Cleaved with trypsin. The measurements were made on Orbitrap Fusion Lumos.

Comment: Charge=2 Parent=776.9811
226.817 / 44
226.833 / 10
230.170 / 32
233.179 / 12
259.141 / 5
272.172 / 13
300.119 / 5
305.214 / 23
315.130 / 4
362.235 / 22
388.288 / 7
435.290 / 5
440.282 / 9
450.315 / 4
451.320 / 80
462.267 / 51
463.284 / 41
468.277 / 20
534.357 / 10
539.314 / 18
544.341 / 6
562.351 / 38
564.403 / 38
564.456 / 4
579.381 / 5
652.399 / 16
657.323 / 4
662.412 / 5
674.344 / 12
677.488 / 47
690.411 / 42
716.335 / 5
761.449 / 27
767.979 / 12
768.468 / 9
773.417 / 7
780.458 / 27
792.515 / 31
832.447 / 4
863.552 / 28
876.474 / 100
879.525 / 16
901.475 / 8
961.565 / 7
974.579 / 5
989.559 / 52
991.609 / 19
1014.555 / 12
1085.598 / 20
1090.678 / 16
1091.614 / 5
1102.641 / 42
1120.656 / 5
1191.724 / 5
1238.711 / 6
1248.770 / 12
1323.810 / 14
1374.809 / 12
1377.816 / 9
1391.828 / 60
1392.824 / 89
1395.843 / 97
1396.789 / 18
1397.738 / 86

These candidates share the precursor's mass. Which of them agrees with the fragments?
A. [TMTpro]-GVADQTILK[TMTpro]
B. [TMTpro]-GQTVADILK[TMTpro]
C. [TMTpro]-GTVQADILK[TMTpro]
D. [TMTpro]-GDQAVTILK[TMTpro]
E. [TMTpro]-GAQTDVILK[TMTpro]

C, namely [TMTpro]-GTVQADILK[TMTpro]. The matched b and y ions number 8 for A, 12 for B, 16 for C, 8 for D and 8 for E.

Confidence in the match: 0.99
Assigned peaks: 876.474 = b_6; 451.320 = y_1; 989.559 = b_7; 677.488 = y_3; 1102.641 = b_8; 690.411 = b_4; 463.284 = b_2; 562.351 = b_3; 564.403 = y_2; 792.515 = y_4; 863.552 = y_5; 761.449 = b_5; 305.214 = whole tag; 362.235 = b_1; 991.609 = y_6; 1090.678 = y_7; 767.979 = prec-H2O^2+; 534.357 = a_3; 768.468 = prec-NH3^2+; 961.565 = a_7; 544.341 = b_3-H2O; 435.290 = a_2; 974.579 = y_6-NH3; 1191.724 = y_8; 662.412 = a_4; 315.130 = internal QAD
Likely interfering peptide: [TMTpro]-YAIQVPDSVTR (2+, m/z 776.94): 462.267 = y_4; 539.314 = b_2; 652.399 = b_3; 674.344 = y_6; 773.417 = y_7; 780.458 = b_4; 879.525 = b_5; 901.475 = y_8; 1014.555 = y_9; 1085.598 = y_10